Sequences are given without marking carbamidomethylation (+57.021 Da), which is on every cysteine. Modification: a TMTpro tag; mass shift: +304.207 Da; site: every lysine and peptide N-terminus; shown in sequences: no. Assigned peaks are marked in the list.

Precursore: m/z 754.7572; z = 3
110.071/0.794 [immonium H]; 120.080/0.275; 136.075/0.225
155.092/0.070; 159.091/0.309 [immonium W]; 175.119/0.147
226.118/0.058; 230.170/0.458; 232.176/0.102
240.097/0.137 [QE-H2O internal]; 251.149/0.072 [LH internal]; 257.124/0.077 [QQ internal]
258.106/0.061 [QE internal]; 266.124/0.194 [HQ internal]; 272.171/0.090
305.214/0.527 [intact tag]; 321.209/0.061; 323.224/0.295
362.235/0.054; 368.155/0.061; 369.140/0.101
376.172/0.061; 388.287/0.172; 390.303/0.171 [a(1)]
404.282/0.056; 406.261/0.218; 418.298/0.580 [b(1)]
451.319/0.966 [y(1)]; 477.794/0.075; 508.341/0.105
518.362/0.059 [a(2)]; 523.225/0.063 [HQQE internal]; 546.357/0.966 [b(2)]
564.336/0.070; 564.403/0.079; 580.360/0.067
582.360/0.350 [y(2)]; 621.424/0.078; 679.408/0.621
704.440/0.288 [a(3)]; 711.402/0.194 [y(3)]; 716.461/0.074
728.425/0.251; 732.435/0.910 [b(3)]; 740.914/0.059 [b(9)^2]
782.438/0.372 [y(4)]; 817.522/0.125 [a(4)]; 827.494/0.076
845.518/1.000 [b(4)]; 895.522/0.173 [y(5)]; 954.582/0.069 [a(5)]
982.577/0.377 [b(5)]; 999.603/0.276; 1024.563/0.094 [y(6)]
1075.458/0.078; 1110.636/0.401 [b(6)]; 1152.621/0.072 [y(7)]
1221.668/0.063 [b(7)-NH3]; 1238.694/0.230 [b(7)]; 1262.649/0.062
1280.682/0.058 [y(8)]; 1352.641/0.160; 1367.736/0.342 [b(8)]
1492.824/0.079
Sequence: LQWLHQQELAEMK
Assignment confidence: very strong
Modified residues: only the fixed ones
Mass error: +0.4 ppm
Share of listed intensity explained: 69%
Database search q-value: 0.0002
Residues whose order the peaks leave open: none

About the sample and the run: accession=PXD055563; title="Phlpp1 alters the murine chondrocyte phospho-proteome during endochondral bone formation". The biological material was derived from Mus musculus. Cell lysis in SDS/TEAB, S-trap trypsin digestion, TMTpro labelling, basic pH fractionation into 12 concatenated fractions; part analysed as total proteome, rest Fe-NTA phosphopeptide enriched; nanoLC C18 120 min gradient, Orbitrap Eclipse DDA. Recorded for this sample: material: chondrocytes; extract: total protein (unenriched); fraction: 01. Cleavage enzyme: trypsin.